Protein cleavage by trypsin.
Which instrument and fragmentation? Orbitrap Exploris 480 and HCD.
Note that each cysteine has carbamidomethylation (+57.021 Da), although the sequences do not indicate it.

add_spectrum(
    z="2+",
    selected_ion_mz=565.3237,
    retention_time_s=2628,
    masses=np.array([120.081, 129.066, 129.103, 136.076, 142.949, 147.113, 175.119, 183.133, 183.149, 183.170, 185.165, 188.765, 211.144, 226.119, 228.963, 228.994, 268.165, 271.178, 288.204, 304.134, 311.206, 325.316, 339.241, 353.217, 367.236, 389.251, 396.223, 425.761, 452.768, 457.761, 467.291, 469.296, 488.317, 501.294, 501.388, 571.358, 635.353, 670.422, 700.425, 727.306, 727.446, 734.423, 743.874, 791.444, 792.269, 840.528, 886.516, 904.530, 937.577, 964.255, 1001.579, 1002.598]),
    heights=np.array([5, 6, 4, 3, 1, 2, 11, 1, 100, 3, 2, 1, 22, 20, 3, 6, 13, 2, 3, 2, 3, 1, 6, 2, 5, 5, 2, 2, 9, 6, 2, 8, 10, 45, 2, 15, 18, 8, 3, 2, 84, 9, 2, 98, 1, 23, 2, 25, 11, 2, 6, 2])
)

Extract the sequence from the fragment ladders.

The 2+ precursor at m/z 565.3237 corresponds to a neutral mass of 1128.633 Da.

In the y series, reading runs from the C-terminus and begins at water plus a proton (19.018):
y1 175.119: +156.101 = R
y2 288.204: +113.085 = L/I
y3 389.251: +101.047 = T
y4 488.317: +99.066 = V
y5 635.353: +147.036 = M(+15.99)
y6 734.423: +99.070 = V
y7 791.444: +57.021 = G
y8 904.530: +113.086 = L/I
y9 1001.579: +97.049 = P
The gap from the last y ion to the whole peptide (MH+) is 128.06, which corresponds to a gap, perhaps Q, or A + G

b series, reading in from the N-terminus, initial value a proton (1.007):
b? 129.066: +128.059 = a gap, perhaps Q, or A + G
b? 226.119: +97.053 = P
b? 396.223: +170.104 = a gap, perhaps A + V, or G + L/I

These singly charged ions give only part of the sequence: [128.059 Da]PLGVM[Oxidation]VTLR. L is written for L/I.

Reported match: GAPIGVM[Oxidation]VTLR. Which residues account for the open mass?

GA accounts for the 128.059 gap (calc. 128.059).
The peptide's calculated mass is 1128.633 Da.

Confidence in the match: confident, 99%
Annotation: 129.066 is b2, 175.119 is y1, 183.149 is internal-PI-CO, 211.144 is internal-PI, 226.119 is b3, 268.165 is internal-PIG, 271.178 is y2-NH3, 288.204 is y2, 304.134 is internal-GVM[Oxidation], 367.236 is internal-PIGV, 389.251 is y3, 396.223 is b5, 452.768 is y8^2, 469.296 is y9-CH4SO^2, 488.317 is y4, 501.294 is y9^2, 571.358 is y5-CH4SO, 635.353 is y5, 670.422 is y6-CH4SO, 727.446 is y7-CH4SO, 734.423 is y6, 791.444 is y7, 840.528 is y8-CH4SO, 886.516 is y8-H2O, 904.530 is y8, 937.577 is y9-CH4SO, 1001.579 is y9